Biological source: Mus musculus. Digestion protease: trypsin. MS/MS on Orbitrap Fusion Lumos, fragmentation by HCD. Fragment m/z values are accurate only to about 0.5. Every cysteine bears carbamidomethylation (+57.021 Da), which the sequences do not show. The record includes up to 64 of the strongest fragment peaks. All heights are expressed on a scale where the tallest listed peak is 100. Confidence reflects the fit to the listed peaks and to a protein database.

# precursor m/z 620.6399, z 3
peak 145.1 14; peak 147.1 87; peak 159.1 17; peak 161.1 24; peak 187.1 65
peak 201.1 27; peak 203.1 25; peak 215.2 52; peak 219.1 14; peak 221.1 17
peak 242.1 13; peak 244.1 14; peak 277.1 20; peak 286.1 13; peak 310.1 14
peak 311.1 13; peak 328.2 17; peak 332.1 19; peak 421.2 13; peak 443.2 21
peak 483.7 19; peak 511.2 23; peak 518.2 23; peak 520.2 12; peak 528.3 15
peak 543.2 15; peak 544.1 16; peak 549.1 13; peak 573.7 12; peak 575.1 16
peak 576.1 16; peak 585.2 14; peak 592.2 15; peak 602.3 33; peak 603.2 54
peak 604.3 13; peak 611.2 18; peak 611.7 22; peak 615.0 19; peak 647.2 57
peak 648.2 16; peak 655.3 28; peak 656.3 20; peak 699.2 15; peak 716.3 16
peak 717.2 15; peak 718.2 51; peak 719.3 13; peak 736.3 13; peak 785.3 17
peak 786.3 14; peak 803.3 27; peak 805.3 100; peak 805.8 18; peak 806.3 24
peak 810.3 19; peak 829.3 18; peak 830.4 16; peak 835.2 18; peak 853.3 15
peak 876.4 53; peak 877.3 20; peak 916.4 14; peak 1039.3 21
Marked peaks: 147.1 = y(1), 332.1 = y(4), 518.2 = y(6), 647.2 = y(7), 718.2 = y(8), 805.3 = y(9), 876.4 = y(10), 1039.3 = y(11), 520.2 = y(11)²⁺, 215.2 = b(2), 286.1 = b(3), 528.3 = b(10)²⁺, 201.1 = y(2)-NH3, 803.3 = b(8)-H2O, 483.7 = b(9)-H2O²⁺, 187.1 = a(2), 648.2 = y(7) isotope, 719.3 = y(8) isotope, 877.3 = y(10) isotope
First choice: TLASLFSTYASAEADGGAK
How sure: 99%
Chemical formula: C81H126N20O30
Theoretical neutral mass: 1858.8949 Da
Mass error: +1.6 ppm
Backbone bonds with an ion: 10 of 18
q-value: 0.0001
Source protein: Myosin-8 (Myh8, P13542)
Residues: 619-637
Measured neutral mass: 1858.898 Da
Residues the ladder does not order: T1-L2, S4-T8, A14-D15, G16-A18